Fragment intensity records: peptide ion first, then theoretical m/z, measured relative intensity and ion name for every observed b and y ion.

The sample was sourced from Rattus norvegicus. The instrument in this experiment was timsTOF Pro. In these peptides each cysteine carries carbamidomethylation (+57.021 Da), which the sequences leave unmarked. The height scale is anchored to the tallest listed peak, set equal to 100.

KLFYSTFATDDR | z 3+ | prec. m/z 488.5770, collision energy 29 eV
-----
290.146; 79 <y_2+>
362.667; 66 <y_6++>
389.255; 36 <b_3+>
405.173; 44 <y_3+>
413.190; 43 <y_7++>
506.221; 100 <y_4+>
538.238; 6 <y_9++>
552.318; 39 <b_4+>
577.258; 94 <y_5+>
639.350; 25 <b_5+>
724.326; 54 <y_6+>
740.398; 12 <b_6+>
887.466; 6 <b_7+>
912.406; 16 <y_8+>
-----

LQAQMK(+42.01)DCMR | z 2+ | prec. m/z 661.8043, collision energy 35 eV
-----
242.150; 44 <b_2+>
306.159; 29 <y_2+>
313.187; 20 <b_3+>
441.246; 34 <b_4+>
466.190; 11 <y_3+>
572.286; 63 <b_5+>
581.217; 100 <y_4+>
742.392; 46 <b_6+>
751.323; 23 <y_5+>
857.419; 14 <b_7+>
882.363; 54 <y_6+>
1010.422; 40 <y_7+>
1017.449; 18 <b_8+>
1081.459; 67 <y_8+>
-----

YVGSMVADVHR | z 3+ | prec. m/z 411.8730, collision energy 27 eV
-----
263.139; 9 <b_2+>
312.178; 27 <y_2+>
407.193; 11 <b_4+>
411.246; 13 <y_3+>
414.213; 11 <y_7++>
486.240; 14 <y_9++>
526.273; 23 <y_4+>
538.233; 12 <b_5+>
597.310; 100 <y_5+>
696.379; 35 <y_6+>
708.339; 9 <b_7+>
827.419; 4 <y_7+>
914.451; 7 <y_8+>
971.473; 5 <y_9+>
-----

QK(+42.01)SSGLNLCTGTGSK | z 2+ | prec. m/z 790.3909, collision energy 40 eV
-----
234.145; 14 <y_2+>
291.166; 22 <y_3+>
299.171; 59 <b_2+>
386.203; 22 <b_3+>
392.214; 12 <y_4+>
449.235; 40 <y_5+>
473.235; 16 <b_4+>
530.257; 23 <b_5+>
550.283; 77 <y_6+>
643.341; 21 <b_6+>
710.314; 100 <y_7+>
757.384; 11 <b_7+>
823.398; 61 <y_8+>
870.468; 14 <b_8+>
937.441; 51 <y_9+>
1030.499; 12 <b_9+>
1050.525; 17 <y_10+>
1107.546; 27 <y_11+>
1131.546; 8 <b_10+>
1188.568; 2 <b_11+>
1194.578; 19 <y_12+>
1281.610; 25 <y_13+>
1289.615; 14 <b_12+>
1451.716; 4 <y_14+>
-----

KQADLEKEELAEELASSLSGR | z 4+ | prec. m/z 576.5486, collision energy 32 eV
-----
319.172; 28 <y_3+>
432.257; 69 <y_4+>
471.748; 50 <b_8++>
519.289; 47 <y_5+>
536.269; 44 <b_9++>
556.309; 14 <b_5+>
592.812; 79 <b_10++>
606.321; 100 <y_6+>
628.330; 53 <b_11++>
677.358; 31 <y_7+>
685.352; 20 <b_6+>
692.851; 27 <b_12++>
757.373; 39 <b_13++>
790.442; 36 <y_8+>
813.915; 9 <b_14++>
919.484; 17 <y_9+>
942.489; 15 <b_8+>
1184.616; 26 <b_10+>
1255.653; 18 <b_11+>
-----